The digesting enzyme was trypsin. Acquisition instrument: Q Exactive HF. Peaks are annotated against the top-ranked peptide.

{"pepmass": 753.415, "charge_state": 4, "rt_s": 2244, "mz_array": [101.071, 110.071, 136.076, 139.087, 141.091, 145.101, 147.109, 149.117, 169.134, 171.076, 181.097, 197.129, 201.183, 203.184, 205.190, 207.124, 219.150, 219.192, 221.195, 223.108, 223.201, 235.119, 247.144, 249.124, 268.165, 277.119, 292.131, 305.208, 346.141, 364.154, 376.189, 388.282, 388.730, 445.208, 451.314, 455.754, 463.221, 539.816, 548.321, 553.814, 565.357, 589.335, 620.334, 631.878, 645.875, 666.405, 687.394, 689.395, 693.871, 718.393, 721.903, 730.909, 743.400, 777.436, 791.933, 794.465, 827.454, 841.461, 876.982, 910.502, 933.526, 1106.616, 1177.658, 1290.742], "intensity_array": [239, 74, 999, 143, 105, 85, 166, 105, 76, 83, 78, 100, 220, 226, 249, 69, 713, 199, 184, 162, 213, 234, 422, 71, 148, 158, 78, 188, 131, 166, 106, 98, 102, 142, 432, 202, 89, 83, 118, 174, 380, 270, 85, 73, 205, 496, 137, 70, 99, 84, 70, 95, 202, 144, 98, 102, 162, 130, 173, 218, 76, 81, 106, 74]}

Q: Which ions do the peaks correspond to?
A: 451.314 (y1 +K(+304.21)), 565.357 (y2 +N), 666.405 (y3 +T), 794.465 (y4 +Q), 247.144 (b2 +VF), 376.189 (b3 +E), 463.221 (b4 +S), 743.400 (b10^2), 791.933 (b11^2 +P), 841.461 (b12^2 +V), 876.982 (b13^2 +A), 933.526 (b14^2 +L), 777.436 (y4-NH3), 388.730 (y4-H2O^2), 445.208 (b4-H2O), 219.150 (a2), 169.134 (int PV-CO), 197.129 (int PV), 207.124 (int PH-CO), 235.119 (int PH), 249.124 (int FE-CO), 268.165 (int PVA), 277.119 (int FE), 292.131 (int YQ), 910.502 (int PHENK(+304.21)), 101.071 (imm(Q)), 110.071 (imm(H)), 136.076 (imm(Y))

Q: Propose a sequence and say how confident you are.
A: VFESLPHENK(+304.21)PVALTSYQTNK(+304.21)
ID confidence: very high

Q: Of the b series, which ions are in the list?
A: b2, b3, b4, b10, b11, b12, b13 and b14.

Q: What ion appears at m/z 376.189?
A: mz=376.189; ion=b3; description=the first 3 residues (VFE), charge 1+